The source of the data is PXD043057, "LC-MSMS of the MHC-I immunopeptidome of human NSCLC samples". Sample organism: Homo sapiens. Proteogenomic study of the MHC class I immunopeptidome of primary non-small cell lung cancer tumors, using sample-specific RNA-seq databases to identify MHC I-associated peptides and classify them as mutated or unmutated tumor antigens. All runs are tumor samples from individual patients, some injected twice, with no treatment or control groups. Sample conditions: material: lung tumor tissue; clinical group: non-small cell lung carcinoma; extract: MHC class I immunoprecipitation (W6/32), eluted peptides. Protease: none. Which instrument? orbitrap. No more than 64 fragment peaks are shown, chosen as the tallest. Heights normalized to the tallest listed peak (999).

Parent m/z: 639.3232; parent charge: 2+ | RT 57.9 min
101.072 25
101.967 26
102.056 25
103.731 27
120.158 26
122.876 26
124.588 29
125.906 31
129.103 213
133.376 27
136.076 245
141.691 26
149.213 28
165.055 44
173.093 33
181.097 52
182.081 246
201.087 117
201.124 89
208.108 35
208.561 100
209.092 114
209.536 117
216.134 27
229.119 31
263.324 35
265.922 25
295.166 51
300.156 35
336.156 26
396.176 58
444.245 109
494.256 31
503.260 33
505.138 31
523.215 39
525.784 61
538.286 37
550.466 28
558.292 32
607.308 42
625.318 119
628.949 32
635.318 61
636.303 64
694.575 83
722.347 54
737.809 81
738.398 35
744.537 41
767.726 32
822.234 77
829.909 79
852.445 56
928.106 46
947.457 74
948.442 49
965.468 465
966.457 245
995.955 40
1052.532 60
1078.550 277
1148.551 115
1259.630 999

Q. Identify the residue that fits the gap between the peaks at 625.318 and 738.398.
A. The spacing of 113.080 matches leucine or isoleucine (L/I), whose residue mass is 113.084.

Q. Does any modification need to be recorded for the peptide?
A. No reportable modification.

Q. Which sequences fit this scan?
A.
1) QPAENISKDLY (near certain, 99%)

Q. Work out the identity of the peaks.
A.
182.081,y1
295.166,y2
538.286,y4
625.318,y5
738.398,y6
852.445,y7
1052.532,y9
607.308,y5-H2O
208.108,b2-H2O
209.092,b2-NH3
523.215,b5-NH3
635.318,b6-H2O
636.303,b6-NH3
722.347,b7-H2O
965.468,b9-H2O
966.457,b9-NH3
1078.550,b10-H2O
101.072,a1
173.093,int AE-CO
201.087,int AE
201.124,int IS
216.134,int SK
229.119,int DL
444.245,int ISKD
102.056,E immonium
136.076,Y immonium

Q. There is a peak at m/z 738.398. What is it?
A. Ion y6 is the peak at m/z 738.398: the last 6 residues (ISKDLY), charge 1+.

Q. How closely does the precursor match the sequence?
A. The computed m/z is 639.3222; the error is therefore +1.5 ppm.

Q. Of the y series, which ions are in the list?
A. y1, y2, y4, y5, y6, y7 and y9.